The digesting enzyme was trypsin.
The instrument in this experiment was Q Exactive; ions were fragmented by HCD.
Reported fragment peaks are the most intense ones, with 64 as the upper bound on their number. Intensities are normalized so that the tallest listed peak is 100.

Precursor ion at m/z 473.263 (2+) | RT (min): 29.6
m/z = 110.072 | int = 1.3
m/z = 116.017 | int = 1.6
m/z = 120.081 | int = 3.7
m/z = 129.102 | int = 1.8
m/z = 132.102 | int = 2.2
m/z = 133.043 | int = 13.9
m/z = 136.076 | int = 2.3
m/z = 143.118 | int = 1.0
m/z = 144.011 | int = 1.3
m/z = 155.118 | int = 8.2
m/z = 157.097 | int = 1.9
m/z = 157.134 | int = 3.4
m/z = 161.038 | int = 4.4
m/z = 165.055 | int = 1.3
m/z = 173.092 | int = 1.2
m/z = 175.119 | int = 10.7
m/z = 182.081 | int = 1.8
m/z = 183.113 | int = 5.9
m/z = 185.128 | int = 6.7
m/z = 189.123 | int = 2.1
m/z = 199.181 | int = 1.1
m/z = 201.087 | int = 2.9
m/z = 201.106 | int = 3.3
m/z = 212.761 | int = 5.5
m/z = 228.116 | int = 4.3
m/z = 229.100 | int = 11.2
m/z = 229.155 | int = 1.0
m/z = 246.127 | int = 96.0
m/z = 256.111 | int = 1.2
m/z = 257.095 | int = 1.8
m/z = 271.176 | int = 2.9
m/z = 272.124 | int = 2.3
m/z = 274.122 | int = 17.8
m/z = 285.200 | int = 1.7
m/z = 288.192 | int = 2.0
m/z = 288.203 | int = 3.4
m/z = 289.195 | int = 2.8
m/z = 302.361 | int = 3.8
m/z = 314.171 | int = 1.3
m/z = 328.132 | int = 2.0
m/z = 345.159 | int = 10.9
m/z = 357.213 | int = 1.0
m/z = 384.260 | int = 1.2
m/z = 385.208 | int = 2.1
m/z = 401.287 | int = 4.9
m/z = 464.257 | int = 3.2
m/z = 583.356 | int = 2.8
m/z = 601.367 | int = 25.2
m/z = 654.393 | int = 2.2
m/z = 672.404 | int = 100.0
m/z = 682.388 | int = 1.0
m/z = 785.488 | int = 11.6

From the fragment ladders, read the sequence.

Neutral precursor mass: 944.511 Da, from m/z 473.263 at charge 2+.

y series, C-terminal end first, starting from the mass of water plus a proton (19.018):
y1 175.119: +156.101 = R
y2 288.203: +113.084 = L/I
y3 401.287: +113.084 = L/I
y5 601.367: +200.080 = possibly A + E (order not shown)
y6 672.404: +71.037 = A
y7 785.488: +113.084 = L/I
Taking the last y ion from MH+ leaves 160.03 = C(+57.02)

From a start of one proton (1.007), the b ions read from the N-terminal end:
b2 274.122: +273.115 = possibly C(+57.02) + L/I, or S + W (order not shown)
b3 345.159: +71.037 = A

So far the sequence reads C(+57.02)LA{200.080}LLR, with masses in place of the unread parts. L stands for leucine or isoleucine, which have the same mass.

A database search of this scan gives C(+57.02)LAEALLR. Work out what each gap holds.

- EA: calculated 200.080, observed 200.080
The peptide's calculated mass is 944.511 Da.

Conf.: 0.99
Fragment matches:
175.119,y1
288.203,y2
401.287,y3
601.367,y5
672.404,y6
785.488,y7
274.122,b2
345.159,b3
271.176,y2-NH3
384.260,y3-NH3
583.356,y5-H2O
654.393,y6-H2O
256.111,b2-H2O
133.043,a1
246.127,a2
464.257,prec-H2O 2+
157.134,LA-CO internal
173.092,AE-CO internal
185.128,LA internal
201.087,AE internal
272.124,AEA internal
314.171,LAE internal
385.208,LAEA internal